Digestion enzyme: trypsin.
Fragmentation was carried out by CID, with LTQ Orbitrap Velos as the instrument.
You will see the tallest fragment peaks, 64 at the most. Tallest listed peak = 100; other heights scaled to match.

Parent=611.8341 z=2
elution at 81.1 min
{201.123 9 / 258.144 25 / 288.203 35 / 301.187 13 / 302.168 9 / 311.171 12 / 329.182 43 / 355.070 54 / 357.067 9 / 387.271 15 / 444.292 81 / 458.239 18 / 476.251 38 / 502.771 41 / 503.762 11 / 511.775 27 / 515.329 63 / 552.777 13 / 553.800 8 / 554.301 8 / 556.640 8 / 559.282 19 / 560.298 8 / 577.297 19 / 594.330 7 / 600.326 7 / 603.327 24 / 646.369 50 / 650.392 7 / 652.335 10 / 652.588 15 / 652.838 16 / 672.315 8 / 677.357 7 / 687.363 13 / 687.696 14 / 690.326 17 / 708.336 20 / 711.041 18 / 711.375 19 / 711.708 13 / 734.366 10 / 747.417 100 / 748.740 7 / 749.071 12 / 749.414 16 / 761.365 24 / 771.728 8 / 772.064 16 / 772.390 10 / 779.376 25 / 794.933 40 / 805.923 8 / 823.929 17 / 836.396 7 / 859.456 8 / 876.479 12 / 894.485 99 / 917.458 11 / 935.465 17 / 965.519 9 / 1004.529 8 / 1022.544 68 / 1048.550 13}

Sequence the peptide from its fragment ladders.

Precursor record: m/z 611.8341 | charge 2+ | neutral mass 1221.654 Da.

Reading from the C-terminal end, the y series starts at water plus a proton (19.018):
y2 288.203: +269.185 = a gap consistent with L/I + R
y3 387.271: +99.068 = V
y4 444.292: +57.021 = G
y5 515.329: +71.037 = A
y6 646.369: +131.040 = M
y7 747.417: +101.048 = T
y8 894.485: +147.068 = F
y9 965.519: +71.034 = A
y10 1022.544: +57.025 = G
Last y -> MH+ (whole peptide): 200.12 = a gap consistent with L/I + S, or T + V

Reading from the N-terminal end, the b series starts at a proton (1.007):
b2 201.123: +200.116 = a gap consistent with L/I + S, or T + V
b3 258.144: +57.021 = G
b4 329.182: +71.038 = A
b5 476.251: +147.069 = F
b6 577.297: +101.046 = T
b7 708.336: +131.039 = M
b8 779.376: +71.040 = A
b9 836.396: +57.020 = G
b10 935.465: +99.069 = V
b11 1048.550: +113.085 = L/I
Gap between the last b ion and the whole peptide (MH+, less water): 156.10 = R

These steps get as far as (200.116 Da)GAFTMAGVLR, leaving the gaps open. Any L could be I.

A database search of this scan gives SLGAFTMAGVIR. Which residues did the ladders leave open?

200.116: SL, 200.116 by calculation
Its calculated mass is 1221.654 Da, and the precursor gives 1221.654.

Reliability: 0.99
Annotation:
288.203,y2
387.271,y3
444.292,y4
515.329,y5
646.369,y6
747.417,y7
894.485,y8
965.519,y9
1022.544,y10
511.775,y10++
201.123,b2
258.144,b3
329.182,b4
476.251,b5
577.297,b6
708.336,b7
779.376,b8
836.396,b9
935.465,b10
1048.550,b11
876.479,y8-H2O
1004.529,y10-H2O
502.771,y10-H2O++
311.171,b4-H2O
458.239,b5-H2O
559.282,b6-H2O
690.326,b7-H2O
761.365,b8-H2O
917.458,b10-H2O
301.187,a4